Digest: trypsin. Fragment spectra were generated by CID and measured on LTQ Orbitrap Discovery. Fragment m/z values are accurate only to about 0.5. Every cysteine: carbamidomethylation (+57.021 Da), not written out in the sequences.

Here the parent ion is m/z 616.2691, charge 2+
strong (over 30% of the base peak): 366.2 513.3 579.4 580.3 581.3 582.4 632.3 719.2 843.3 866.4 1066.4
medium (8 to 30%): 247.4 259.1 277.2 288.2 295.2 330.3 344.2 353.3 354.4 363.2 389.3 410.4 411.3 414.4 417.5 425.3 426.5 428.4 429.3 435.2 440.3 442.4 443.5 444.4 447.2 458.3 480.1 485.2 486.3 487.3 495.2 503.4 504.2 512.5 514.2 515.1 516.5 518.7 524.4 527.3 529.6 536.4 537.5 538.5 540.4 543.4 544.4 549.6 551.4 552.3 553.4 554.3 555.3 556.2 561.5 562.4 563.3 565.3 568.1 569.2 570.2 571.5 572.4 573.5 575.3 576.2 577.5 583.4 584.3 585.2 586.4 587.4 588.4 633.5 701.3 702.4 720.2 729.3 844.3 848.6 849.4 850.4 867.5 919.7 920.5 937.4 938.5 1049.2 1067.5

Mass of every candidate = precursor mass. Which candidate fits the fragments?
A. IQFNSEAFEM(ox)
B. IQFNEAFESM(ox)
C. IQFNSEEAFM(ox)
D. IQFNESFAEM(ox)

Answer D: IQFNESFAEM(ox). Matched ions (b and y): 10 for A, 8 for B, 9 for C and 12 for D.

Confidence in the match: almost certain, 99%
Ions assigned:
| m/z | ion |
|---|---|
| 866.4 | b(7)+ |
| 632.3 | b(5)+ |
| 366.2 | y(3)+ |
| 1066.4 | b(9)+ |
| 513.3 | y(4)+ |
| 843.3 | y(7)+ |
| 719.2 | b(6)+ |
| 849.4 | b(7)-NH3+ |
| 389.3 | b(3)+ |
| 937.4 | b(8)+ |
| 295.2 | y(2)+ |
| 1067.5 | b(9)+ iso1 |
| 633.5 | b(5)+ iso1 |
| 514.2 | y(4)+ iso1 |
| 938.5 | b(8)+ iso1 |
| 729.3 | y(6)+ |
| 844.3 | y(7)+ iso1 |
| 701.3 | b(6)-H2O+ |
| 867.5 | b(7)+ iso1 |
| 486.3 | b(4)-NH3+ |
| 485.2 | b(4)-H2O+ |
| 720.2 | b(6)+ iso1 |
| 503.4 | b(4)+ |
| 850.4 | b(7)-NH3+ iso1 |